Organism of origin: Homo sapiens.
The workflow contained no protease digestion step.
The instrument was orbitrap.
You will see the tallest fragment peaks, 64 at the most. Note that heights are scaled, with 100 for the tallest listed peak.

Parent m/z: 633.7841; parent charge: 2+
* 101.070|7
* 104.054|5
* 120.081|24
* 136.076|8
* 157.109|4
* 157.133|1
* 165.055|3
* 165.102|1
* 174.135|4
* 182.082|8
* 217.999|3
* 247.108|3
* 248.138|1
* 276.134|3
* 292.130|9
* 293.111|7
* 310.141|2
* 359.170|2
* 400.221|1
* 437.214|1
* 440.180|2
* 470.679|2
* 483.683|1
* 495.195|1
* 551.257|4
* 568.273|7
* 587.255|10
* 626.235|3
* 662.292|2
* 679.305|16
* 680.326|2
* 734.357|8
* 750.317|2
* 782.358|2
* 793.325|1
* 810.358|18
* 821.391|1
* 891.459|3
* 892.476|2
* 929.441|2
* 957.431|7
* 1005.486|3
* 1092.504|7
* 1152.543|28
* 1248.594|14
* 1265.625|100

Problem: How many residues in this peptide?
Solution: 10 residues long.

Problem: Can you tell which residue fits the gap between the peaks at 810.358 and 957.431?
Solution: Observed 147.073, residue mass 147.068, matched to phenylalanine (F).

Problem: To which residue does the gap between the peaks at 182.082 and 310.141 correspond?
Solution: Taking the difference yields 128.059, in agreement with glutamine (Q), residue mass 128.059.

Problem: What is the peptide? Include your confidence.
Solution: AIDHNQMFQY
ID confidence: 0.99

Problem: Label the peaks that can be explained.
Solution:
101.070: imm(Q)
104.054: imm(M)
120.081: imm(F)
136.076: imm(Y)
157.133: a(2)
182.082: y(1)
276.134: b(5)²⁺
292.130: y(2)-H2O
293.111: y(2)-NH3
310.141: y(2)
437.214: b(4)
440.180: y(3)-NH3
495.195: int(DHNQ)
551.257: b(5)
662.292: b(6)-NH3
679.305: b(6)
793.325: b(7)-NH3
810.358: b(7)
957.431: b(8)

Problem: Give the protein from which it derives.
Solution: Endoplasmic reticulum-Golgi intermediate compartment protein 2 (ERGIC2, Q96RQ1), residues 240 to 249.

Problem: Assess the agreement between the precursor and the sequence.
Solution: The calculated m/z is 633.7822, so the error is +3.0 ppm.

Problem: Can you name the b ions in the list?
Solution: b4, b5, b6, b7 and b8.